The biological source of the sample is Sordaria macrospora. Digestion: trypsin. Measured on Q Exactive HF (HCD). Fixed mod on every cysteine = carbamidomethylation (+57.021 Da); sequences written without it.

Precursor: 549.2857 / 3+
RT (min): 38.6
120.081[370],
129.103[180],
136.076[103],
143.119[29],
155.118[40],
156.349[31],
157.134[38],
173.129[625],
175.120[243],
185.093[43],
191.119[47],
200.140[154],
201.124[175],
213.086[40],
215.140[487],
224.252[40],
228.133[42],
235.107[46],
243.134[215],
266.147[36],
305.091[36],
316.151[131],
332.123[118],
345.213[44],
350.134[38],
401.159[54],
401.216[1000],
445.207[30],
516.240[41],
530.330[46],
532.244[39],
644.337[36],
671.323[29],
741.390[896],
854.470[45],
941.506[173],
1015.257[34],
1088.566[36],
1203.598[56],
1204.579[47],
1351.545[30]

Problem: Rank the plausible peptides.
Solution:
  IETVDFSIPKDPER - 99%

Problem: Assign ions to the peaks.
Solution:
m/z 120.081: F immonium
m/z 173.129: internal-TV-CO
m/z 175.120: y1+
m/z 185.093: internal-DP-CO
m/z 201.124: internal-TV
m/z 213.086: internal-DP
m/z 215.140: a2+
m/z 235.107: internal-FS
m/z 243.134: b2+
m/z 316.151: internal-TVD
m/z 332.123: internal-DFS-H2O
m/z 350.134: internal-DFS
m/z 401.216: y3+
m/z 516.240: y4+
m/z 644.337: y5+
m/z 741.390: y6+
m/z 854.470: y7+
m/z 941.506: y8+
m/z 1088.566: y9+
m/z 1203.598: y10+

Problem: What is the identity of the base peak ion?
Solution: Peak at m/z 401.216, assigned y3+: the last 3 residues (PER), charge 1+.